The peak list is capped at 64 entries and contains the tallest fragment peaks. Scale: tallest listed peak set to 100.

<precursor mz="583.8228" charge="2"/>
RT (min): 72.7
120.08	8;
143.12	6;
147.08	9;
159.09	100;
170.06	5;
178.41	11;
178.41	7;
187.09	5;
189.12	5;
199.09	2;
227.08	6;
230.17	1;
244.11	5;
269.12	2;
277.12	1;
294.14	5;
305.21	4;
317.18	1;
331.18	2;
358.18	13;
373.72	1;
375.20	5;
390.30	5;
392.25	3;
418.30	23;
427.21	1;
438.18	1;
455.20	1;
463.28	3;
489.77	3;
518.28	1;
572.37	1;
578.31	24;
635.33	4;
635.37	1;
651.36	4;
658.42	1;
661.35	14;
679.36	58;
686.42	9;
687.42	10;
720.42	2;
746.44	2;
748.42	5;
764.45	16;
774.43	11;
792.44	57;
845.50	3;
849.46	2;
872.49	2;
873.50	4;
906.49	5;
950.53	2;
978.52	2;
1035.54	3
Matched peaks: y2 = 189.12, y3 = 375.20, b1 = 392.25, b2 = 463.28, b3 = 578.31, b4 = 679.36, b5 = 792.44, b6 = 978.52, b7 = 1035.54, b4-H2O = 661.35, b5-H2O = 774.43, a4 = 651.36, a5 = 764.45, a6 = 950.53, int WG = 244.11, Imm-W = 159.09, cleaved tag = 305.21
Assignment: (+304.21)-SADTLWGI, probability 0.99
Mods: a TMTpro tag on the N-terminus
Explained intensity: 64%
Protein: L-lactate dehydrogenase A chain (LDHA, P00338)
Species: Homo sapiens
Specificity: one end was not made by the enzyme

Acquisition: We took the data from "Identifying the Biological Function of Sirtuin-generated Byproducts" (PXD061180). Sample origin: Homo sapiens. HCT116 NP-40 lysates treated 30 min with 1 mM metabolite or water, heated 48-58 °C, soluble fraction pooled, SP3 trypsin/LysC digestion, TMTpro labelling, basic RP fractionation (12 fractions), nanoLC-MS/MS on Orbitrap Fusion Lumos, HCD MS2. Sample conditions: strain: HCT116; material: cell lysate; extract: soluble fraction after 48-58 °C heat gradient; multiplexed treatments: water control, O-acetyl-ADP-ribose, ADP-ribose, nicotinamide, NAD, AMP (1 mM each). Protein cleavage by trypsin. Spectra were recorded on Orbitrap Fusion Lumos using HCD fragmentation.